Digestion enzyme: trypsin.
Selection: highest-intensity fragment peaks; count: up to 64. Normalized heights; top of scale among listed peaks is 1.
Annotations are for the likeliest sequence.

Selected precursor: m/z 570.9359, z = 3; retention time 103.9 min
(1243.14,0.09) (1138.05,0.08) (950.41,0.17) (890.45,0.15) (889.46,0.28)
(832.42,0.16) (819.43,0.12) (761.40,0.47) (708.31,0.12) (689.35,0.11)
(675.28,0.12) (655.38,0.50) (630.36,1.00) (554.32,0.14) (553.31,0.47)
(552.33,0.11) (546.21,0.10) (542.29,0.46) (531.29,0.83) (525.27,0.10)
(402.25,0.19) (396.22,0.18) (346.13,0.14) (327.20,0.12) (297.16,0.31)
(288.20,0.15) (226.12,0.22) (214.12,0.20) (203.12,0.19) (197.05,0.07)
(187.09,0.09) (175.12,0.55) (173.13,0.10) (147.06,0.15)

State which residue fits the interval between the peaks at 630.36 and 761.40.
Gap of 131.04 observed, consistent with residue mass 131.04 for methionine (M).

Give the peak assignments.
175.12 y1
288.20 y2
402.25 y3
531.29 y4
630.36 y5
761.40 y6
889.46 y8
675.28 b6
950.41 b9
173.13 a2
346.13 int. ESE

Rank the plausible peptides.
* VTESEEFGAMVENLR (prob. 0.99)